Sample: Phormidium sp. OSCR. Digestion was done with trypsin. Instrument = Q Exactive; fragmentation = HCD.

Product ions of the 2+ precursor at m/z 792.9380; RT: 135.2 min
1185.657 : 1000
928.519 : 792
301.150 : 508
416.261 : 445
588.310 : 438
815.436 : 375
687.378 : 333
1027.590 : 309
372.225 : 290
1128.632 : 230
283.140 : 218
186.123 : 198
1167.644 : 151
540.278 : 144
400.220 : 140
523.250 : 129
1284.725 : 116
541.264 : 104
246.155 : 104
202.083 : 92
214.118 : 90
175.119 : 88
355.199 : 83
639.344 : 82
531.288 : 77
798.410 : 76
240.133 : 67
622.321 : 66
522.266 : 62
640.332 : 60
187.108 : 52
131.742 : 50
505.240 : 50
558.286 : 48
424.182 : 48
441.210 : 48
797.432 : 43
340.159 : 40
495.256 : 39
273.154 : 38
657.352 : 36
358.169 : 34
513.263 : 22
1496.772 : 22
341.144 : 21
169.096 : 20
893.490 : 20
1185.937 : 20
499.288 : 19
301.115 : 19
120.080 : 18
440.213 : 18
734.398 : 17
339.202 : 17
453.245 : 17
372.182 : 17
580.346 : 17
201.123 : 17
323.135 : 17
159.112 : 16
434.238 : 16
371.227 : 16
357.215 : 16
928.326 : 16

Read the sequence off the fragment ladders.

A neutral mass of 1583.861 Da follows from the precursor at m/z 792.9380 with charge 2+.

The y series is read from the C-terminus and starts from water plus a proton (19.018):
y1 175.119: +156.101 = R
y2 246.155: +71.036 = A
y4 416.261: +170.106 = a gap (could be A + V, or G + L/I, in either order)
y5 531.288: +115.027 = D
y6 588.310: +57.022 = G
y7 687.378: +99.068 = V
y8 815.436: +128.058 = Q
y9 928.519: +113.083 = L/I
y10 1027.590: +99.071 = V
y11 1128.632: +101.042 = T
y12 1185.657: +57.025 = G
y13 1284.725: +99.068 = V
Difference between MH+ and the last y ion: 300.14 = a stretch that the mass alone does not identify

b-ion ladder, read starting at the N-terminus, from a single proton (1.007):
b2 187.108: +186.101 = a gap (could be S + V, in either order)
b3 301.150: +114.042 = N
b4 400.220: +99.070 = V
b6 558.286: +158.066 = a gap (could be A + S, or G + T, in either order)
b7 657.352: +99.066 = V

These steps get as far as [gap 186.101]NVGTVLQVGD[gap 170.106]AR, leaving the gaps open. Mass does not tell L from I, so L stands for either.

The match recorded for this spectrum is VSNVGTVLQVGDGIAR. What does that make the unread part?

186.101 = VS (calculated 186.100)
170.106 = GI (calculated 170.106)
Calculated mass 1583.863 Da; observed 1583.861 Da.

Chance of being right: 99%
Labelled peaks:
159.112: a2
169.096: b2-H2O
175.119: y1
186.123: int(NV-CO)
187.108: b2
201.123: int(TV)
202.083: int(SN)
214.118: int(NV)
246.155: y2
273.154: a3
283.140: b3-H2O
301.150: b3
357.215: int(VGTV)
358.169: int(SNVG)
371.227: int(GTVL)
372.225: a4
400.220: b4
416.261: y4
440.213: b5-NH3
531.288: y5
540.278: b6-H2O
541.264: b6-NH3
558.286: b6
588.310: y6
639.344: b7-H2O
640.332: b7-NH3
657.352: b7
687.378: y7
734.398: y15-H2O^2
797.432: y8-H2O
798.410: y8-NH3
815.436: y8
928.519: y9
1027.590: y10
1128.632: y11
1167.644: y12-H2O
1185.657: y12
1284.725: y13